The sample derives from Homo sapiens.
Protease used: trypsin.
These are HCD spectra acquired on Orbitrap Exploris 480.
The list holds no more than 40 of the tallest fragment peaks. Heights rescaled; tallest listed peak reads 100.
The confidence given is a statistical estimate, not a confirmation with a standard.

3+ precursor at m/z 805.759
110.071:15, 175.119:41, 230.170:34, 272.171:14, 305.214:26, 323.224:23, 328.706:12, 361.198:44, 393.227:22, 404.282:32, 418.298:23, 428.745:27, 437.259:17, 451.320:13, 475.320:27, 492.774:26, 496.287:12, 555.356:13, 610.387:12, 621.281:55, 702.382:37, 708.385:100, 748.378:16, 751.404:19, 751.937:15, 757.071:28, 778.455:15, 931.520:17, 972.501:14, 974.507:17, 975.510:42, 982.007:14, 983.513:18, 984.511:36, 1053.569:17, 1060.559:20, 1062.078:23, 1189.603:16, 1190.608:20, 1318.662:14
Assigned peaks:
175.119 → y1+
931.520 → y9+
1060.559 → y10+
1189.603 → y11+
418.298 → b1+
555.356 → b2+
328.706 → b3++
393.227 → b4++
428.745 → b5++
492.774 → b6++
110.071 → H immonium
305.214 → intact tag
1190.608 → y11+ iso1
Possible sequences:
* (tmtpro)-LHTEAQIQ(deam)EEGTVVELTGR (prob. 95%)
Modified residues: a TMTpro tag on the N-terminus and deamidation on Q8; Formula: C97[13C]7H172N26[15N]2O37; Matched intensity: 28%; Backbone bonds with an ion: 10 of 18; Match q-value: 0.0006; Source protein: Alpha-2-macroglobulin (A2M, P01023); Protein positions: 320-338; Residues whose order the peaks leave open: I7-Q8, G11-G18